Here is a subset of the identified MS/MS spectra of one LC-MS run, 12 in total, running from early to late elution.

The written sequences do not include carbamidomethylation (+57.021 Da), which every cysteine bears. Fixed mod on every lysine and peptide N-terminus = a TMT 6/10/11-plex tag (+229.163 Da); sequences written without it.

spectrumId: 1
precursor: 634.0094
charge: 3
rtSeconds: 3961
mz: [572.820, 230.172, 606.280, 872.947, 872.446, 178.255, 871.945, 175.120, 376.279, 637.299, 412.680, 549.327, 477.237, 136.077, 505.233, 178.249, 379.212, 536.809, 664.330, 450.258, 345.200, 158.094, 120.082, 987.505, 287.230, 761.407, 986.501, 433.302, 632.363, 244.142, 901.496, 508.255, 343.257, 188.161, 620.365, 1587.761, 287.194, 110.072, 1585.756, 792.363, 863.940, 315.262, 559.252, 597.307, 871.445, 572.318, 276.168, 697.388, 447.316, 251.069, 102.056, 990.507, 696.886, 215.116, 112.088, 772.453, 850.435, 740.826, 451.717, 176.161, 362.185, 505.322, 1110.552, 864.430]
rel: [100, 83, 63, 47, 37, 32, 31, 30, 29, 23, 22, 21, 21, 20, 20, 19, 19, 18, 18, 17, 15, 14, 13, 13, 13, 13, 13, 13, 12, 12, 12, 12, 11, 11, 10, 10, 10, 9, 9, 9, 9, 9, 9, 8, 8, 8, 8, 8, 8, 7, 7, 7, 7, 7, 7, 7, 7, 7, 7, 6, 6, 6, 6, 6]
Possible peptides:
1) GYVANGKDEEFGR (prob. 0.99)
Modifications: only the fixed ones
Intensity explained: 31%
Fragment assignments: y1+ at 175.120, y3+ at 379.212, y4+ at 508.255, y5+ at 637.299, b1+ at 287.194, b2+ at 450.258, b3+ at 549.327, b4+ at 620.365, b8++ at 632.363, b9++ at 696.886, b10++ at 761.407, y1-NH3+ at 158.094, y2-NH3+ at 215.116, y3-NH3+ at 362.185, imm E at 102.056, imm R-NH3 at 112.088, imm F at 120.082, imm Y at 136.077, whole tag at 230.172, b9++ iso1 at 697.388

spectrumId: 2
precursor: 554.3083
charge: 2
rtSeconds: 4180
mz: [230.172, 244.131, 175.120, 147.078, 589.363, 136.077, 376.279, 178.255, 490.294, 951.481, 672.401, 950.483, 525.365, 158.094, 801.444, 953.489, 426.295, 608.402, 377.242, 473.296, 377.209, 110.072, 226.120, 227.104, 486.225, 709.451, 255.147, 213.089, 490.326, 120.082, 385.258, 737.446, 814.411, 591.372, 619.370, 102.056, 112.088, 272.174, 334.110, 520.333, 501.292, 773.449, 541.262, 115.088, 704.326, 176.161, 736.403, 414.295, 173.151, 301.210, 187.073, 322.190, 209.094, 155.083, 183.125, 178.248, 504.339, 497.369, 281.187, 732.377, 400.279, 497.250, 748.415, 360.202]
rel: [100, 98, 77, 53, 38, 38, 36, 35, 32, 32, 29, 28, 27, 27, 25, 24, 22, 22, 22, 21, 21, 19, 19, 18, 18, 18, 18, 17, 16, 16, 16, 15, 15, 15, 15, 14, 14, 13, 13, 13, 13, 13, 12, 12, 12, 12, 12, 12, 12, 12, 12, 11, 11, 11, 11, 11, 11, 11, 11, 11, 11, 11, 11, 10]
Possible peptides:
1) FLEEQGR (prob. 0.90)
Modifications: only the fixed ones
Intensity explained: 24%
Fragment assignments: y1+ at 175.120, y3+ at 360.202, b1+ at 377.242, b2+ at 490.326, b3+ at 619.370, b4+ at 748.415, y1-NH3+ at 158.094, a3+ at 591.372, imm E at 102.056, imm R-NH3 at 112.088, imm F at 120.082, whole tag at 230.172

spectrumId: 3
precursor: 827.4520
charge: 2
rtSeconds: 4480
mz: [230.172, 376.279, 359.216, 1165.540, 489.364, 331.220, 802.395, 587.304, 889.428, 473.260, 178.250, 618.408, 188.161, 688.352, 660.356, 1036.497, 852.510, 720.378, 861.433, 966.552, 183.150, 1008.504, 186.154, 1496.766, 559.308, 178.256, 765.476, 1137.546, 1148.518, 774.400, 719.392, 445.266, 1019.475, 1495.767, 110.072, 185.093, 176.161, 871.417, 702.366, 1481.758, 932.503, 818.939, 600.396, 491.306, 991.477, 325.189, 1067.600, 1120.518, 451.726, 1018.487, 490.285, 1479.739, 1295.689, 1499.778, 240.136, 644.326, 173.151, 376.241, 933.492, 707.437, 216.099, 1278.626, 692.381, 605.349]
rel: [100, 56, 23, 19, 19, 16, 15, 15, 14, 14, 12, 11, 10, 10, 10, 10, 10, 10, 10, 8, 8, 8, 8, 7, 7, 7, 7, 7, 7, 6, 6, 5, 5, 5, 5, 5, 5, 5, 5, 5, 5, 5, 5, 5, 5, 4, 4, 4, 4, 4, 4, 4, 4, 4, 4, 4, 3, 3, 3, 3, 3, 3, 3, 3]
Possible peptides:
1) ENNTNSFEIK (prob. 0.99)
Modifications: only the fixed ones
Intensity explained: 73%
Fragment assignments: y1+ at 376.279, y2+ at 489.364, y3+ at 618.408, y4+ at 765.476, y5+ at 852.510, y6+ at 966.552, y7+ at 1067.600, y9+ at 1295.689, b1+ at 359.216, b2+ at 473.260, b3+ at 587.304, b4+ at 688.352, b5+ at 802.395, b6+ at 889.428, b7+ at 1036.497, b8+ at 1165.540, b9+ at 1278.626, y3-H2O+ at 600.396, b6-H2O+ at 871.417, b7-H2O+ at 1018.487, b7-NH3+ at 1019.475, b8-NH3+ at 1148.518, a1+ at 331.220, a2+ at 445.266, a3+ at 559.308, a4+ at 660.356, a5+ at 774.400, a6+ at 861.433, a7+ at 1008.504, a8+ at 1137.546, precursor-NH3++ at 818.939, internal-NT at 216.099, whole tag at 230.172

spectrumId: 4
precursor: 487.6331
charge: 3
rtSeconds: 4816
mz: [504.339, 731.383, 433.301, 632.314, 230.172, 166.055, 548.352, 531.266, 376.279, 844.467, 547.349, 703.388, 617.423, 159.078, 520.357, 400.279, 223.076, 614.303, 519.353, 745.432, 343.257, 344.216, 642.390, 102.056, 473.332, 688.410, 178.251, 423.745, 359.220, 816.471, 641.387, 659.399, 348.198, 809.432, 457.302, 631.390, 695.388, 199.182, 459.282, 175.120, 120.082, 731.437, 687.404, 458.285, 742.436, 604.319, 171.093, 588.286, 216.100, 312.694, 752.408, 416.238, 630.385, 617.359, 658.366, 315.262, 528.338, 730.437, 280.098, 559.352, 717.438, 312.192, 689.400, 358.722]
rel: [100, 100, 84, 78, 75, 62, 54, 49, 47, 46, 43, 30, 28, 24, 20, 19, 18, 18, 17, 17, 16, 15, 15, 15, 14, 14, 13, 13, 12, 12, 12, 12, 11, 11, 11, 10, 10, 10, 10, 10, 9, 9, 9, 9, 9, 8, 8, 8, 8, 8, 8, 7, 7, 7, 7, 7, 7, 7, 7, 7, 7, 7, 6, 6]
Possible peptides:
1) EGDTVLIAGK (prob. 0.99)
Modifications: only the fixed ones
Intensity explained: 53%
Fragment assignments: y1+ at 376.279, y2+ at 433.301, y3+ at 504.339, y4+ at 617.423, b1+ at 359.220, b2+ at 416.238, b3+ at 531.266, b4+ at 632.314, b5+ at 731.383, b6+ at 844.467, y7-NH3++ at 457.302, b4-H2O+ at 614.303, a4+ at 604.319, a5+ at 703.388, a6+ at 816.471, imm E at 102.056, whole tag at 230.172

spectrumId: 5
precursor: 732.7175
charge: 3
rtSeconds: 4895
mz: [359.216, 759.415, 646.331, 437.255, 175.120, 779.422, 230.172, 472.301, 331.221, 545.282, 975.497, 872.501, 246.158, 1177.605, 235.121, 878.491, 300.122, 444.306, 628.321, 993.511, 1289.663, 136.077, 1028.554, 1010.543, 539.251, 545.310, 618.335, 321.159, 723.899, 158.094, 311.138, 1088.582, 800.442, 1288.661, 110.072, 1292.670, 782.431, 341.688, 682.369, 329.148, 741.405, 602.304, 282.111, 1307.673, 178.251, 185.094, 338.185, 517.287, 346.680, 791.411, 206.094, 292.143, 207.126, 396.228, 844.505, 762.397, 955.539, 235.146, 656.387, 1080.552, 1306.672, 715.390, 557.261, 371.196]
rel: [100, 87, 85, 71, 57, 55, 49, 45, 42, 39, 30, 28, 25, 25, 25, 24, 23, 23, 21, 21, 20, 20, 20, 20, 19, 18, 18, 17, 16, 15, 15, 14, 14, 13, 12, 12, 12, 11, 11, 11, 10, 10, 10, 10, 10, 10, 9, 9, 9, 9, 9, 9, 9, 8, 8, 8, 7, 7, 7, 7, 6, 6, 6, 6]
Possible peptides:
1) EGETLIM[+15.9949]PSDVPHGLEAR (prob. 0.99)
Modifications: oxidation on M7
Intensity explained: 64%
Fragment assignments: y1+ at 175.120, y2+ at 246.158, y5+ at 545.310, y6+ at 682.369, y6++ at 341.688, y7+ at 779.422, y8+ at 878.491, y9+ at 993.511, y10+ at 1080.552, y11+ at 1177.605, b1+ at 359.216, b3+ at 545.282, b4+ at 646.331, b5+ at 759.415, b6+ at 872.501, y1-NH3+ at 158.094, y7-NH3+ at 762.397, b4-H2O+ at 628.321, b5-H2O+ at 741.405, b7-CH4SO+ at 955.539, a1+ at 331.221, a3+ at 517.287, a4+ at 618.335, a6+ at 844.505, internal-PS at 185.094, internal-PH-CO at 207.126, internal-PH at 235.121, internal-PSD-H2O at 282.111, internal-PHG at 292.143, internal-PSD at 300.122, internal-GLEA at 371.196, imm H at 110.072, whole tag at 230.172

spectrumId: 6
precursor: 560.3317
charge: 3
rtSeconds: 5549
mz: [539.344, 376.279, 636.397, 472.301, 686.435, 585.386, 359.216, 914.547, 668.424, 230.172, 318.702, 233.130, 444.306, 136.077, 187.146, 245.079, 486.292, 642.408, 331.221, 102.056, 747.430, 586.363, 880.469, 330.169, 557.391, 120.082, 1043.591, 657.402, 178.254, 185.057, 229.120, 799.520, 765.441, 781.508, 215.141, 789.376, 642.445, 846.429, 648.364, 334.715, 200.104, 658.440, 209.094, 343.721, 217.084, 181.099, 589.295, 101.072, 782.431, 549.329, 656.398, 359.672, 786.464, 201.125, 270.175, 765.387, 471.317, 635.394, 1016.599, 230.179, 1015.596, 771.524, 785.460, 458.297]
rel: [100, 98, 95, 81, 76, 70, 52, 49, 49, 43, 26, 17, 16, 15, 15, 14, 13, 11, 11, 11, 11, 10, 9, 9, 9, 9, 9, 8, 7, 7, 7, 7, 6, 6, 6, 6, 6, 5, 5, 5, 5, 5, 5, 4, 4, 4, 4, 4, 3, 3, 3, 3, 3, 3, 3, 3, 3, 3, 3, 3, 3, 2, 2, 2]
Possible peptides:
1) EIITIDEPYK (prob. 0.99)
Modifications: only the fixed ones
Intensity explained: 85%
Fragment assignments: y1+ at 376.279, y2+ at 539.344, y2++ at 270.175, y3+ at 636.397, y3++ at 318.702, y4+ at 765.441, y5+ at 880.469, b1+ at 359.216, b2+ at 472.301, b3+ at 585.386, b4+ at 686.435, b5+ at 799.520, b6+ at 914.547, b7+ at 1043.591, y4-H2O+ at 747.430, b4-H2O+ at 668.424, b5-H2O+ at 781.508, a1+ at 331.221, a2+ at 444.306, a3+ at 557.391, a4+ at 658.440, a5+ at 771.524, a7+ at 1015.596, internal-IT-CO at 187.146, internal-ID-CO at 201.125, internal-IT at 215.141, internal-DE-CO at 217.084, internal-ID at 229.120, internal-DE at 245.079, internal-TID at 330.169, imm E at 102.056, imm Y at 136.077, whole tag at 230.172, a7+ iso1 at 1016.599

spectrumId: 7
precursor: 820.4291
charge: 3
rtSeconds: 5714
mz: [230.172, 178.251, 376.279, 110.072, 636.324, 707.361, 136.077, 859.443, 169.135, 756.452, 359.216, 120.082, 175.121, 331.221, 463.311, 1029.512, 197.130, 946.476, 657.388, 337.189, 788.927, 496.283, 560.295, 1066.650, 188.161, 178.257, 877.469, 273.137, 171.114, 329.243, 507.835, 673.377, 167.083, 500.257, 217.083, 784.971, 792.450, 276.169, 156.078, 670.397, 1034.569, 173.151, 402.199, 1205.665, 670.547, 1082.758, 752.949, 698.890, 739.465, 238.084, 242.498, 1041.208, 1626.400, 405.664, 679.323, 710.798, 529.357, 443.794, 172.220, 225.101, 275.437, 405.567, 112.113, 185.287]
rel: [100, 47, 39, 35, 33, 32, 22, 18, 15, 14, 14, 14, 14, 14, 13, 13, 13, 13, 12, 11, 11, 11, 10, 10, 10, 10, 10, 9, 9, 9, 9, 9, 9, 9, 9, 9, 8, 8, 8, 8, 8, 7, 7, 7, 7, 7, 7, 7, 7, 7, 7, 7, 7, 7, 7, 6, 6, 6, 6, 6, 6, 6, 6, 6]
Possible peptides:
1) DSGAIADSM[+15.9949]HYVDLYISK (prob. 0.90)
Modifications: oxidation on M9
Intensity explained: 35%
Fragment assignments: y1+ at 376.279, y2+ at 463.311, y4+ at 739.465, y7+ at 1066.650, b4+ at 560.295, b5+ at 673.377, b7+ at 859.443, b8+ at 946.476, b9-CH4SO+ at 1029.512, imm H at 110.072, imm Y at 136.077, whole tag at 230.172

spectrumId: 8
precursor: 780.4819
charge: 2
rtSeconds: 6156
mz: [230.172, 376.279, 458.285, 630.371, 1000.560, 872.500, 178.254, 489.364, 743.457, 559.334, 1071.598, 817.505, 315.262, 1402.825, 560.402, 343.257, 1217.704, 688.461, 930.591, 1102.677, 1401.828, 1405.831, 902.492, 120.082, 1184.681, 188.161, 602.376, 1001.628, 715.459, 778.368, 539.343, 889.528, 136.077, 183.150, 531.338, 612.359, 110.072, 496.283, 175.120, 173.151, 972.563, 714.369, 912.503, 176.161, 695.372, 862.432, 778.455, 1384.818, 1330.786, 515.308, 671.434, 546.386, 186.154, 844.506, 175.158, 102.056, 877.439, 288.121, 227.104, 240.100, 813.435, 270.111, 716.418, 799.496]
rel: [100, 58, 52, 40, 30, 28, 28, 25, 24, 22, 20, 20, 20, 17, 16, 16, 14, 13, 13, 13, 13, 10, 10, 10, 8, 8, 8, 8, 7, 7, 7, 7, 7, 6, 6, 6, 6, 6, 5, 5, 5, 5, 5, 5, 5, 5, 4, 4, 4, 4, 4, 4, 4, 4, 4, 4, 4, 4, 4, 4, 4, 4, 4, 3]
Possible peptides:
1) IDTAIEQALK (prob. 0.99)
Modifications: only the fixed ones
Intensity explained: 73%
Fragment assignments: y1+ at 376.279, y2+ at 489.364, y3+ at 560.402, y4+ at 688.461, y5+ at 817.505, y6+ at 930.591, y7+ at 1001.628, y8+ at 1102.677, y9+ at 1217.704, b1+ at 343.257, b2+ at 458.285, b3+ at 559.334, b4+ at 630.371, b5+ at 743.457, b6+ at 872.500, b7+ at 1000.560, b8+ at 1071.598, b9+ at 1184.681, y4-NH3+ at 671.434, y5-H2O+ at 799.496, b4-H2O+ at 612.359, a1+ at 315.262, a3+ at 531.338, a4+ at 602.376, a5+ at 715.459, a6+ at 844.506, a7+ at 972.563, internal-DTA-H2O at 270.111, internal-DTA at 288.121, imm E at 102.056, whole tag at 230.172

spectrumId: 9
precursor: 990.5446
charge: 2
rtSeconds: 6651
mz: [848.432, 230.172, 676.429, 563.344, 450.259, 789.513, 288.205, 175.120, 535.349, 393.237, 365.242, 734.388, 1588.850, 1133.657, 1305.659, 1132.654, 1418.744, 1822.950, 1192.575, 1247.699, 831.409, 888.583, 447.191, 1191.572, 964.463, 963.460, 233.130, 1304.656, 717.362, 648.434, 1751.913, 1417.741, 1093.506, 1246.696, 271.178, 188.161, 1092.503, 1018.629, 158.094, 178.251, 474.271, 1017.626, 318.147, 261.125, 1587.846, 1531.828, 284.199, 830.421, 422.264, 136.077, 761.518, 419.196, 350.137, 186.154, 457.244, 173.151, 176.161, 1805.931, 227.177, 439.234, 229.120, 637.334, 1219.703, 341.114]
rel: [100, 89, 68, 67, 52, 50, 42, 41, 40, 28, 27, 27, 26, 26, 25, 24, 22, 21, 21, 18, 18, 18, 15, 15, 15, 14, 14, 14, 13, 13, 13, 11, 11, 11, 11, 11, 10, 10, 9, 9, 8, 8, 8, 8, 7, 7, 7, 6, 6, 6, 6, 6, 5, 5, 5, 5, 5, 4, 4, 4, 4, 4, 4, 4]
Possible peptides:
1) YGLLLVEDNPYGELR (prob. 0.99)
Modifications: only the fixed ones
Intensity explained: 84%
Fragment assignments: y1+ at 175.120, y2+ at 288.205, y4+ at 474.271, y5+ at 637.334, y6+ at 734.388, y7+ at 848.432, y8+ at 963.460, y9+ at 1092.503, y10+ at 1191.572, y11+ at 1304.656, y12+ at 1417.741, y14+ at 1587.846, b1+ at 393.237, b2+ at 450.259, b3+ at 563.344, b4+ at 676.429, b5+ at 789.513, b6+ at 888.583, b7+ at 1017.626, b8+ at 1132.654, b9+ at 1246.696, y1-NH3+ at 158.094, y2-NH3+ at 271.178, y4-NH3+ at 457.244, y6-NH3+ at 717.362, y7-H2O+ at 830.421, y7-NH3+ at 831.409, a1+ at 365.242, a2+ at 422.264, a3+ at 535.349, a4+ at 648.434, a5+ at 761.518, internal-LL at 227.177, internal-VE at 229.120, internal-PY-CO at 233.130, internal-PY at 261.125, internal-GLL at 284.199, internal-PYG at 318.147, internal-YGE at 350.137, internal-PYGE at 447.191, imm Y at 136.077, whole tag at 230.172, y8+ iso1 at 964.463, b7+ iso1 at 1018.629, y9+ iso1 at 1093.506, b8+ iso1 at 1133.657, y10+ iso1 at 1192.575

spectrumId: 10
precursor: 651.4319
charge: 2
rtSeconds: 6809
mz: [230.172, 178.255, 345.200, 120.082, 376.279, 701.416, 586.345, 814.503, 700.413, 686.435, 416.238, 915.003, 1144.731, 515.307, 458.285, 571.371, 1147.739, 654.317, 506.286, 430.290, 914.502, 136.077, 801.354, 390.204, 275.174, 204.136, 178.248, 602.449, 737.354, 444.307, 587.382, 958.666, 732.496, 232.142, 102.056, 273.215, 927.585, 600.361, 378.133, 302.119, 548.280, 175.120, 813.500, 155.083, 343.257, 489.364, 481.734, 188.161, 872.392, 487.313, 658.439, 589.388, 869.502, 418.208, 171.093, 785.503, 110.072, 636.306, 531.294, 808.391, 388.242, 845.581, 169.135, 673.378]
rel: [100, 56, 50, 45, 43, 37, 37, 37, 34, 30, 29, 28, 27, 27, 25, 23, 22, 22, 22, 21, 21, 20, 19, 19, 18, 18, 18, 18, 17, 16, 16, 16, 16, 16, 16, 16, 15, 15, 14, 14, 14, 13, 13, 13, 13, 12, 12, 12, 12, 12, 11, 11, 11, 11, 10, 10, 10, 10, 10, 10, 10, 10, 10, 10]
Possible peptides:
1) DLLELIK (prob. 0.95)
Modifications: only the fixed ones
Intensity explained: 28%
Fragment assignments: y1+ at 376.279, y2+ at 489.364, y3+ at 602.449, b1+ at 345.200, b2+ at 458.285, b3+ at 571.371, b4+ at 700.413, b5+ at 813.500, a2+ at 430.290, a5+ at 785.503, imm E at 102.056, whole tag at 230.172

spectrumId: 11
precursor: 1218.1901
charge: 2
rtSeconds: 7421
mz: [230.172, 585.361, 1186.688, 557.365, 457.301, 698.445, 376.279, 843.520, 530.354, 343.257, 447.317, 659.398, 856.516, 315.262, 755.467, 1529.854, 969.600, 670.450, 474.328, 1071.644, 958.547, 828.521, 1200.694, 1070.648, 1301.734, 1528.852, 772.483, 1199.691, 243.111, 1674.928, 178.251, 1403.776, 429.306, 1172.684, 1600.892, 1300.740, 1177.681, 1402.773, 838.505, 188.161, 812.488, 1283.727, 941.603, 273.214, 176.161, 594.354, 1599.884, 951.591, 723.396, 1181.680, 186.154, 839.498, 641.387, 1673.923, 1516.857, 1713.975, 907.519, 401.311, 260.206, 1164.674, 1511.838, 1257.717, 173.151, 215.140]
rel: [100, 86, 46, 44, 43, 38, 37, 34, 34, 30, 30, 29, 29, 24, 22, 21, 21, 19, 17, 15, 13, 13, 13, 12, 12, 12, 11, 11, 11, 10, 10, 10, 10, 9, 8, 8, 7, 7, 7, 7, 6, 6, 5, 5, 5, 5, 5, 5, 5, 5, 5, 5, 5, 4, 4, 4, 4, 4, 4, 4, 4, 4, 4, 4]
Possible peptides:
1) LNQIGTLTETLDAIEM[+15.9949]AK (prob. 0.99)
Modifications: oxidation on M16
Intensity explained: 83%
Fragment assignments: y1+ at 376.279, y2+ at 447.317, y3+ at 594.354, y4+ at 723.396, y6+ at 907.519, b1+ at 343.257, b2+ at 457.301, b3+ at 585.361, b4+ at 698.445, b5+ at 755.467, b6+ at 856.516, b7+ at 969.600, b8+ at 1070.648, b9+ at 1199.691, b10+ at 1300.740, b12+ at 1528.852, b13+ at 1599.884, y3-CH4SO+ at 530.354, y4-CH4SO+ at 659.398, y5-CH4SO+ at 772.483, y6-CH4SO+ at 843.520, y7-CH4SO+ at 958.547, y9-CH4SO+ at 1172.684, y11-CH4SO+ at 1402.773, y14-CH4SO+ at 1673.923, b6-H2O+ at 838.505, b7-H2O+ at 951.591, b9-H2O+ at 1181.680, b12-NH3+ at 1511.838, a1+ at 315.262, a2+ at 429.306, a3+ at 557.365, a4+ at 670.450, a6+ at 828.521, a7+ at 941.603, internal-TL at 215.140, internal-NQ at 243.111, whole tag at 230.172, b8+ iso1 at 1071.644, b9+ iso1 at 1200.694, y11-CH4SO+ iso1 at 1403.776, b12+ iso1 at 1529.854, b13+ iso1 at 1600.892

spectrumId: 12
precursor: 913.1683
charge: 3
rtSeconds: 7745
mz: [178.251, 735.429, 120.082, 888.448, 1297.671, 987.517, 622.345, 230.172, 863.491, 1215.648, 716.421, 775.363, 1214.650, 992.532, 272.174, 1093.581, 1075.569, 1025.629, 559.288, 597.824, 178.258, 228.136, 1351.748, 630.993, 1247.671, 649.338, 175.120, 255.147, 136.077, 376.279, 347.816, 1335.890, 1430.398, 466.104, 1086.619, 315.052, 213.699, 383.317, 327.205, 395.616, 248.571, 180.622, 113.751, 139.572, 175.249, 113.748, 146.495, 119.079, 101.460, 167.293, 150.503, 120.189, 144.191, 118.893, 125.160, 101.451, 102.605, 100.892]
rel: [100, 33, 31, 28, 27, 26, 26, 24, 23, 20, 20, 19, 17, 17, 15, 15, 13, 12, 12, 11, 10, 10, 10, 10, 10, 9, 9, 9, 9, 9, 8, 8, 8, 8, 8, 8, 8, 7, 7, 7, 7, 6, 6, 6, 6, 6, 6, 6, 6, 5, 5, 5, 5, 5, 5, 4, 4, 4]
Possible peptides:
1) YTQLQETFGIINLVISEEGTPR (prob. 0.99)
Modifications: only the fixed ones
Intensity explained: 51%
Fragment assignments: y1+ at 175.120, y2+ at 272.174, y5+ at 559.288, y7+ at 775.363, y8+ at 888.448, y9+ at 987.517, y11+ at 1214.650, b3+ at 622.345, b4+ at 735.429, b5+ at 863.491, b6+ at 992.532, b7+ at 1093.581, b9+ at 1297.671, y2-NH3+ at 255.147, b7-H2O+ at 1075.569, internal-IN at 228.136, internal-NLV at 327.205, imm F at 120.082, imm Y at 136.077, whole tag at 230.172, y11+ iso1 at 1215.648

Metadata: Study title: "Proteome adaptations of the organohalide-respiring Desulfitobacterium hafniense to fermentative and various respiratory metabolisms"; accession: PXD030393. Biological source: Desulfitobacterium hafniense DCB-2. Enzyme: trypsin. Acquisition details: instrument Orbitrap Fusion Lumos, fragmentation HCD.